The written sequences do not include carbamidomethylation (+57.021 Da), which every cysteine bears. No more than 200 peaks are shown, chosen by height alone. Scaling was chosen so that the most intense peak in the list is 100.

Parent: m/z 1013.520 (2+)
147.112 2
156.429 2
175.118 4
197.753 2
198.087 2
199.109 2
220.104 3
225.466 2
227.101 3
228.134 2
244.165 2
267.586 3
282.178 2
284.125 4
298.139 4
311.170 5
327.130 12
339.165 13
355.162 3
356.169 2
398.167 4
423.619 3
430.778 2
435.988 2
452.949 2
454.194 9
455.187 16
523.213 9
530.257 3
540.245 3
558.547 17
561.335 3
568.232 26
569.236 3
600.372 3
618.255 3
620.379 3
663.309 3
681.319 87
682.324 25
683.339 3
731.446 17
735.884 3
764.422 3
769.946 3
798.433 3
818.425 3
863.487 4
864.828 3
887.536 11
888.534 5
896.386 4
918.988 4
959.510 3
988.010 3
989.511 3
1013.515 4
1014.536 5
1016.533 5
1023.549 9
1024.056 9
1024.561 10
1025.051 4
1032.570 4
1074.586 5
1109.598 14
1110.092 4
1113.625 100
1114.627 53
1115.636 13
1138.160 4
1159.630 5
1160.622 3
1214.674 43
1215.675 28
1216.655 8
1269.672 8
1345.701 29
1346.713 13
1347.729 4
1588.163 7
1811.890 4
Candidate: [Gln->pyro-Glu]-QNIDNLMTPEGVGLTTALR
Match confidence: 0.99
Other candidates: none in contention
Chemical formula: C86H144N24O30S
Calculated monoisotopic mass: 2025.0201 Da
Bond coverage: 10 of 18
From protein: Protein virilizer homolog (VIRMA, Q69YN4)
Protein's organism: Homo sapiens
Neutral mass: 2025.025 Da
Peak annotations: y11 1113.63 | b6 681.32 | y11 13C 1114.63 | y12 1214.67 | y13 1345.70 | y12 13C 1215.68 | b5 568.23 | b6 13C 682.32 | y7 731.45 | y11 13C2 1115.64 | y13 13C 1346.71 | b3 339.17 | y9 887.54 | b4 454.19 | a3 311.17 | y9 13C 888.53 | prec^2+ 1013.52 | y1 175.12 | internal-PEG 284.13 | b8-17 896.39 | b6-18 663.31 | a5 540.25 | y5 561.34 | internal-PE 227.10 | b5 13C 569.24 | a2 198.09 | internal-NI 228.13 | internal-TP 199.11

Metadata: The analysed material came from Homo sapiens. Recorded for this sample: strain: NB4; material: cells; medium: RPMI-1640; method: label-free nanoLC-MS/MS, Q Exactive, Top10 HCD. Peptides were produced with trypsin as the protease. Fragmented by HCD.